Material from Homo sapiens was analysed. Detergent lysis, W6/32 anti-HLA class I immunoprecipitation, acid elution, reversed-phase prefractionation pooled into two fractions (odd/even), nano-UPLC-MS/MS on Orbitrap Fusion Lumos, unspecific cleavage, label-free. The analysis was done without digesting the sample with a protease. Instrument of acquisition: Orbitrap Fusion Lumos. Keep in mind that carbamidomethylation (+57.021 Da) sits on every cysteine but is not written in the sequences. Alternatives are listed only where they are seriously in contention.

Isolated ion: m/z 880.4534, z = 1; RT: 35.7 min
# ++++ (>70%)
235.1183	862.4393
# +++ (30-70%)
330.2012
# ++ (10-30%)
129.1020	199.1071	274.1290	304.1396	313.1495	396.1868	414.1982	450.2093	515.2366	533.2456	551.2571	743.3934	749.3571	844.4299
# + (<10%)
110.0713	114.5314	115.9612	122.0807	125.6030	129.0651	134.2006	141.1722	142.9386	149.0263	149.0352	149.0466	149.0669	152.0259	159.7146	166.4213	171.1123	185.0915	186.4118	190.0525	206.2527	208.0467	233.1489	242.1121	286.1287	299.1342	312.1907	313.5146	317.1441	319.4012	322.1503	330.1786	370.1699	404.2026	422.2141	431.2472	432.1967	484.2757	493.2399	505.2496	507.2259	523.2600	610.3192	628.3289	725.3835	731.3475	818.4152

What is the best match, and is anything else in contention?
HPSGATPTL
Probability correct: 99%

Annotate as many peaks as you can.
immonium H: 110.07
internal GA: 129.07
internal TP-CO: 171.11
internal PS: 185.09
internal TP: 199.11
y2: 233.15
b2: 235.12
internal PSG: 242.11
y3-H2O: 312.19
internal PSGA: 313.15
internal SGAT: 317.14
b3: 322.15
y3: 330.20
internal PSGAT: 414.20
a5: 422.21
y4: 431.25
b5-H2O: 432.20
b5: 450.21
y5-H2O: 484.28
a6: 523.26
b6-H2O: 533.25
b6: 551.26
y7-H2O: 628.33
y8-H2O: 725.38
b8-H2O: 731.35
y8: 743.39
b8: 749.36
precursor-H2O: 862.44

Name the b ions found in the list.
b2, b3, b5, b6 and b8.